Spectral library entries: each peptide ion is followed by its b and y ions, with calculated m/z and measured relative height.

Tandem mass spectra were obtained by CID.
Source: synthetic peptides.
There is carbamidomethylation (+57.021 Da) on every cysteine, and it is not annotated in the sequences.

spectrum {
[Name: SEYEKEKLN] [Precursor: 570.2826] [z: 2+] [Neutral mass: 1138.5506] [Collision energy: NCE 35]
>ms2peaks
217.082   320 [b(2)]
246.145   93 [y(2)]
316.192   40 [y(5)++]
374.240   93 [y(3)]
380.145   133 [b(3)]
447.714   133 [b(7)++]
462.245   999 [y(7)++]
503.282   186 [y(4)]
504.256   719 [b(8)++]
509.188   93 [b(4)]
526.767   13 [y(8)++]
631.377   266 [y(5)]
760.420   160 [y(6)]
766.325   40 [b(6)]
894.420   253 [b(7)]
923.483   293 [y(7)]
1007.504   40 [b(8)]
1052.526   13 [y(8)]
}

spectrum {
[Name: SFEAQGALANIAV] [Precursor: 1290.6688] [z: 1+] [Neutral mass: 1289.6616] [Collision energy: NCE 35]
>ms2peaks
691.305   10 [b(7)]
728.430   20 [y(8)]
804.389   50 [b(8)]
856.489   20 [y(9)]
875.426   100 [b(9)]
927.526   30 [y(10)]
989.469   110 [b(10)]
1056.568   20 [y(11)]
1102.553   999 [b(11)]
1173.590   320 [b(12)]
}

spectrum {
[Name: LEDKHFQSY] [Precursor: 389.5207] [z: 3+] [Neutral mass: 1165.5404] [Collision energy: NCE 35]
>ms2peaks
182.081   230 [y(1)]
243.134   80 [b(2)]
243.632   10 [b(4)++]
269.113   70 [y(2)]
312.161   20 [b(5)++]
358.161   30 [b(3)]
405.201   30 [y(6)++]
449.725   110 [b(7)++]
462.714   280 [y(7)++]
493.241   999 [b(8)++]
527.235   290 [y(8)++]
}

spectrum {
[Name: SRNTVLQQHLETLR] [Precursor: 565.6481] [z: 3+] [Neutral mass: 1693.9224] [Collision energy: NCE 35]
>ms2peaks
175.119   62 [y(1)]
244.140   62 [b(2)]
288.203   42 [y(2)]
336.195   42 [b(6)++]
358.183   21 [b(3)]
384.722   333 [y(6)++]
389.251   166 [y(3)]
400.225   125 [b(7)++]
448.751   21 [y(7)++]
459.231   83 [b(4)]
464.254   62 [b(8)++]
512.780   83 [y(8)++]
518.293   999 [y(4)]
532.783   562 [b(9)++]
558.299   250 [b(5)]
589.325   312 [b(10)++]
618.857   21 [y(10)++]
631.377   812 [y(5)]
653.847   229 [b(11)++]
669.380   62 [y(11)++]
671.383   312 [b(6)]
704.371   146 [b(12)++]
726.402   146 [y(12)++]
760.913   104 [b(13)++]
768.436   500 [y(6)]
799.442   250 [b(7)]
896.495   208 [y(7)]
927.501   354 [b(8)]
1024.553   42 [y(8)]
1064.560   21 [b(9)]
}

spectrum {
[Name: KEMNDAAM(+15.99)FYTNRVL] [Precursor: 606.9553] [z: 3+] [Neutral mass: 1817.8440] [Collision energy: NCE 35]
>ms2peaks
231.170   30 [y(2)]
258.145   30 [b(2)]
301.685   10 [y(5)++]
345.150   20 [b(6)++]
383.216   50 [y(6)++]
387.271   20 [y(3)]
389.185   70 [b(3)]
454.186   160 [b(8)++]
456.751   60 [y(7)++]
501.314   130 [y(4)]
503.228   20 [b(4)]
527.720   230 [b(9)++]
530.268   579 [y(8)++]
565.787   50 [y(9)++]
601.305   70 [y(10)++]
602.362   130 [y(5)]
618.255   10 [b(5)]
658.819   30 [y(11)++]
659.776   90 [b(11)++]
689.292   30 [b(6)]
715.840   30 [y(12)++]
716.797   20 [b(12)++]
760.329   120 [b(7)]
765.425   160 [y(6)]
781.361   40 [y(13)++]
794.848   430 [b(13)++]
844.382   999 [b(14)++]
845.882   500 [y(14)++]
907.365   110 [b(8)]
912.494   100 [y(7)]
1054.433   30 [b(9)]
1059.529   10 [y(8)]
}

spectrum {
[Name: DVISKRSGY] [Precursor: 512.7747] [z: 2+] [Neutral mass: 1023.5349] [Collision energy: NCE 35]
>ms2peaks
182.081   30 [y(1)]
215.103   200 [b(2)]
305.669   20 [y(5)++]
326.135   10 [y(3)]
328.187   50 [b(3)]
349.185   130 [y(6)++]
393.727   10 [b(7)++]
405.727   999 [y(7)++]
415.219   20 [b(4)]
422.238   120 [b(8)++]
455.261   430 [y(8)++]
482.236   140 [y(4)]
610.331   190 [y(5)]
697.363   789 [y(6)]
699.415   30 [b(6)]
810.447   290 [y(7)]
843.468   30 [b(8)]
}

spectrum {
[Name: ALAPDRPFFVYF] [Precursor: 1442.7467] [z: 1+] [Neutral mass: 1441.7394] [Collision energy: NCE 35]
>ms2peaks
624.346   110 [b(6)]
819.408   30 [y(6)]
868.468   20 [b(8)]
975.509   999 [y(7)]
1015.536   30 [b(9)]
1090.536   10 [y(8)]
1114.604   90 [b(10)]
1187.588   130 [y(9)]
1258.625   90 [y(10)]
1277.668   170 [b(11)]
}

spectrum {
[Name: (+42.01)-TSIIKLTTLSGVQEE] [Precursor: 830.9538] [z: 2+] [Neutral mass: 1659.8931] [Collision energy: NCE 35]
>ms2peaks
277.103   10 [y(2)]
344.182   30 [b(3)]
405.162   90 [y(3)]
457.266   40 [b(4)]
504.230   20 [y(4)]
561.251   100 [y(5)]
579.342   10 [b(11)++]
585.361   10 [b(5)]
628.877   10 [b(12)++]
648.284   999 [y(6)]
659.367   10 [y(12)++]
692.906   30 [b(13)++]
698.445   80 [b(6)]
715.909   20 [y(13)++]
757.427   360 [b(14)++]
759.425   30 [y(14)++]
761.368   100 [y(7)]
799.492   220 [b(7)]
862.415   180 [y(8)]
900.540   70 [b(8)]
963.463   40 [y(9)]
1013.624   989 [b(9)]
1076.547   40 [y(10)]
1100.656   170 [b(10)]
1157.678   20 [b(11)]
1204.642   20 [y(11)]
1256.746   130 [b(12)]
1384.805   70 [b(13)]
}

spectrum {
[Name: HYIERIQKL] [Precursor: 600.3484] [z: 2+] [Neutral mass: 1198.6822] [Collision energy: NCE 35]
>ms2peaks
260.197   70 [y(2)]
301.130   559 [b(2)]
388.255   30 [y(3)]
414.214   110 [b(3)]
450.287   20 [y(7)++]
470.754   110 [b(7)++]
501.340   20 [y(4)]
531.819   240 [y(8)++]
534.801   999 [b(8)++]
543.256   70 [b(4)]
657.441   130 [y(5)]
699.357   40 [b(5)]
786.483   180 [y(6)]
812.441   110 [b(6)]
899.567   789 [y(7)]
940.500   210 [b(7)]
1062.631   260 [y(8)]
}

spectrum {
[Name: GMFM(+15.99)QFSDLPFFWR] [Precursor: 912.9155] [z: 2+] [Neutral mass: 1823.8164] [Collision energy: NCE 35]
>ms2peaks
361.198   110 [y(2)]
483.173   20 [b(4)]
508.267   100 [y(3)]
611.232   30 [b(5)]
655.335   30 [y(4)]
745.350   50 [y(11)++]
752.388   999 [y(5)]
758.300   100 [b(6)]
818.884   100 [y(12)++]
845.332   50 [b(7)]
865.472   170 [y(6)]
960.359   80 [b(8)]
980.499   110 [y(7)]
1067.531   210 [y(8)]
1073.443   470 [b(9)]
1170.496   10 [b(10)]
1214.599   120 [y(9)]
1317.564   60 [b(11)]
1342.658   60 [y(10)]
1464.633   110 [b(12)]
1650.712   50 [b(13)]
}

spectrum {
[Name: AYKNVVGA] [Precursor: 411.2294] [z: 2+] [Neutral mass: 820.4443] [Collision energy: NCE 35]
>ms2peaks
147.076   410 [y(2)]
235.108   200 [b(2)]
246.145   120 [y(3)]
338.195   150 [b(6)++]
345.213   20 [y(4)]
363.203   40 [b(3)]
366.706   110 [b(7)++]
375.711   50 [y(7)++]
459.256   80 [y(5)]
477.246   10 [b(4)]
576.314   210 [b(5)]
587.351   639 [y(6)]
675.382   999 [b(6)]
732.404   70 [b(7)]
750.414   30 [y(7)]
}